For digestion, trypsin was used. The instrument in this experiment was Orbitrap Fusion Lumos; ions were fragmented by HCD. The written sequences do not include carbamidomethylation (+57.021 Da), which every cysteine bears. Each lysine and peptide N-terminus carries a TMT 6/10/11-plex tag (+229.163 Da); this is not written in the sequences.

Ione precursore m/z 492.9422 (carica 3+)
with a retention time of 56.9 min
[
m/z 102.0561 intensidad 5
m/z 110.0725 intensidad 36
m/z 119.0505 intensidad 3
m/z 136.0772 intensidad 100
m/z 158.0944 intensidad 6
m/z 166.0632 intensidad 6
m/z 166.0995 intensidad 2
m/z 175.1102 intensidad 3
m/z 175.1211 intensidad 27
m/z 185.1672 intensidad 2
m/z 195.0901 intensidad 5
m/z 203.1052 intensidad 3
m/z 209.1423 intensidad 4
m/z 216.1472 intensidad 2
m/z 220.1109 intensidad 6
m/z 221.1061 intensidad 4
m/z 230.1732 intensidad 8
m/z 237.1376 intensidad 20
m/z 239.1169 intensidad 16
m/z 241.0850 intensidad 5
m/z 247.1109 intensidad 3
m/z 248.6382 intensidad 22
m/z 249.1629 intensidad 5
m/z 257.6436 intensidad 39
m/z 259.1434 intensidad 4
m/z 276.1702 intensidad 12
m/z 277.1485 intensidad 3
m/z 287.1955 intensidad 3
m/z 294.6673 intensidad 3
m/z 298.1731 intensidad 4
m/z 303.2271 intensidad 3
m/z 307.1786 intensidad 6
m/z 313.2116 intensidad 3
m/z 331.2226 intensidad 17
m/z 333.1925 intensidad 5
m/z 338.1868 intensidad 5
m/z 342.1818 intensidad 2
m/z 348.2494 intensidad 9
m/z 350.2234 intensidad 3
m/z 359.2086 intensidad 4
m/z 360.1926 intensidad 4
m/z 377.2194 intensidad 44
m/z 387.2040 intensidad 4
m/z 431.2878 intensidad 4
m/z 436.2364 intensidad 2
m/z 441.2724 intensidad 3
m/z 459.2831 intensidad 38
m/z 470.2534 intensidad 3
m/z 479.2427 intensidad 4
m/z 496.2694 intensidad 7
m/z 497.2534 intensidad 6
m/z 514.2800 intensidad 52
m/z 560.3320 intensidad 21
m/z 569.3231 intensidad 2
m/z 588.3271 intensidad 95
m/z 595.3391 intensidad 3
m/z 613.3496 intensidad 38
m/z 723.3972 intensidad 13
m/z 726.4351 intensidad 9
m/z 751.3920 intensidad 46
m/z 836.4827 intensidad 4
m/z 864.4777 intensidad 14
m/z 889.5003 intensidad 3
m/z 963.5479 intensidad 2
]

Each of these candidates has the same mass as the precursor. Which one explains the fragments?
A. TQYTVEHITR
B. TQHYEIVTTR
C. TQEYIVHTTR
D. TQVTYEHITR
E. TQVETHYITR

Answer: C
For the b and y ions, the match counts are 5 for A, 5 for B, 15 for C, 4 for D and 4 for E.

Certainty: confident
Fragment ions: 102.0561 imm(E), 110.0725 imm(H), 136.0772 imm(Y), 158.0944 y1-NH3, 175.1102 TT-CO internal, 175.1211 y1, 203.1052 TT internal, 209.1423 VH-CO internal, 221.1061 HT-H2O internal, 230.1732 whole tag, 237.1376 VH internal, 239.1169 HT internal, 248.6382 y4-H2O 2+, 257.6436 y4 2+, 259.1434 y2-NH3, 276.1702 y2, 298.1731 y5-H2O 2+, 303.2271 a1, 307.1786 y5 2+, 331.2226 b1, 338.1868 VHT internal, 350.2234 IVH internal, 359.2086 y3-H2O, 360.1926 y3-NH3, 377.2194 y3, 431.2878 a2, 441.2724 b2-H2O, 459.2831 b2, 496.2694 y4-H2O, 497.2534 y4-NH3, 514.2800 y4, 560.3320 a3, 588.3271 b3, 595.3391 y5-H2O, 613.3496 y5, 723.3972 a4, 726.4351 y6, 751.3920 b4, 836.4827 a5, 864.4777 b5, 889.5003 y7, 963.5479 b6